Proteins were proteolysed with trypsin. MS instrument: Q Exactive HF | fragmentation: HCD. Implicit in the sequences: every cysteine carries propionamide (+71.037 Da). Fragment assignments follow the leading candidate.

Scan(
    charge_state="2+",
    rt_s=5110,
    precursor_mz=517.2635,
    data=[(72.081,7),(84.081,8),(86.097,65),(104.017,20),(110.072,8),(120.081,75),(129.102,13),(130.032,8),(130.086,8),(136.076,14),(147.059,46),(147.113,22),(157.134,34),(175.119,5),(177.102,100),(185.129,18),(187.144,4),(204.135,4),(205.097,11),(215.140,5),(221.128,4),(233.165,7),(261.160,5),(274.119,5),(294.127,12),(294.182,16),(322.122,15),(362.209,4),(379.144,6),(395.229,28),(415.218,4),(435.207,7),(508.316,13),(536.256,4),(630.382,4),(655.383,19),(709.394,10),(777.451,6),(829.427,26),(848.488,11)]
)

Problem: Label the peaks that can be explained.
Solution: 147.113 is y1, 294.182 is y2, 395.229 is y3, 508.316 is y4, 655.383 is y5, 829.427 is y6, 415.218 is y6 2+, 205.097 is b2, 379.144 is b3, 129.102 is y1-H2O, 130.086 is y1-NH3, 177.102 is a2, 187.144 is int(IT-CO), 215.140 is int(IT), 233.165 is int(FI-CO), 261.160 is int(FI), 294.127 is int(FC-CO), 322.122 is int(FC), 362.209 is int(FIT), 435.207 is int(CFI), 536.256 is int(CFIT), 84.081 is immonium K-NH3, 86.097 is immonium L/I, 120.081 is immonium F

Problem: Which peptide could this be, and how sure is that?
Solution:
1. GFCFITFK [very high]

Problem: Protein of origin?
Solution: Heterogeneous nuclear ribonucleoprotein D0 (HNRNPD, Q14103), residues 224 to 231.

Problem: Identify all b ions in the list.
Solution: b2 and b3.

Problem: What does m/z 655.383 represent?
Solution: Ion y5 is the peak at m/z 655.383: the last 5 residues (FITFK), charge 1+.